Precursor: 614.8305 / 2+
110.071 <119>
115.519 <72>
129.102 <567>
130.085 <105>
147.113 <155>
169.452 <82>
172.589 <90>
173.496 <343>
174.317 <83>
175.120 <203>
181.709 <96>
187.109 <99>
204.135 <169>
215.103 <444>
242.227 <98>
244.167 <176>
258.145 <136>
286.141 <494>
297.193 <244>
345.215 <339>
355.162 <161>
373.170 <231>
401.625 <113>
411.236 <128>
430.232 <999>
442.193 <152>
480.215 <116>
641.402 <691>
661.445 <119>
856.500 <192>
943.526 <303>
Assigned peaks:
- 147.113: y1 +K
- 345.215: y3 +PT
- 641.402: y6 +PAK
- 856.500: y8 +SQ
- 943.526: y9 +S
- 215.103: b2 +[Formyl]-SV
- 286.141: b3 +A
- 373.170: b4 +S
- 129.102: y1-H2O
- 130.085: y1-NH3
- 355.162: b4-H2O
- 442.193: b5-H2O
- 187.109: a2
- 258.145: a3
- 297.193: int(PAK)
Candidate: [Formyl]-SVASSQPAKPTK (prob. 85%)
Molecular formula: C52H89N15O19
Explained intensity: 59%
Bond coverage: 6 of 11
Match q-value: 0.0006
From protein: Tight junction protein 1 (TJP1, Q07157)
Position in protein: 175-186
Protein's organism: Homo sapiens
Neutral mass: 1227.646 Da
Order taken from the database: S1-V2, S5-Q6, P7-K9, P10-T11

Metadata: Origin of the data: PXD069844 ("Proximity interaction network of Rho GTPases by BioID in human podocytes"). The sample under study is from Homo sapiens. The sample: material: immortalized podocytes, streptavidin pulldown; treatment: BioID bait Cdc42; genotype: wild type. Proteolytic enzyme: trypsin. Mass spectrometer used: Orbitrap Fusion.